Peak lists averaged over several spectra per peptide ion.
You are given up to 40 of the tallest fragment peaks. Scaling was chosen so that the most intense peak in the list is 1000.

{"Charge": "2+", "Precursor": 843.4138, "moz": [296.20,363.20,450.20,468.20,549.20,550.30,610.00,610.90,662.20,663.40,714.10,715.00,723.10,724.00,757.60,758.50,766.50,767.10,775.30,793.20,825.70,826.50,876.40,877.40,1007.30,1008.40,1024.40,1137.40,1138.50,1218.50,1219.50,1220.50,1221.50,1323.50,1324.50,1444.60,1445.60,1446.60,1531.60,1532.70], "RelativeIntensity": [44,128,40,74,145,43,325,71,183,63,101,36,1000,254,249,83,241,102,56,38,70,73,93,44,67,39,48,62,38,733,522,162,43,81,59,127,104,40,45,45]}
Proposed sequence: GPSPEPNMTILWSEK
Assignment confidence: near certain
Formula: C75H116N18O24S | Theoretical neutral mass: 1684.8131 Da | Intensity explained: 76% | Species: Escherichia coli | Residues the ladder does not order: G1-P2, P4-E5, P6-M8, S13-K15
Assigned peaks: 363.20 y3, 450.20 b5-H2O, 468.20 b5, 549.20 y4, 550.30 y4 M+1, 610.00 y10 2+, 662.20 y5, 723.10 y12 2+, 766.50 y13 2+, 775.30 y6, 793.20 b8-NH3, 876.40 y7, 877.40 y7 M+1, 1007.30 b10-NH3, 1008.40 b10-NH3 M+1, 1024.40 b10, 1137.40 b11, 1138.50 b11 M+1, 1218.50 y10, 1219.50 y10 M+1, 1323.50 b12, 1324.50 b12 M+1, 1444.60 y12, 1445.60 y12 M+1, 1531.60 y13, 1532.70 y13 M+1

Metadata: The sample was sourced from Escherichia coli. Fragmentation by CID. Low-resolution MS/MS; allow 0.5 m/z on fragment masses.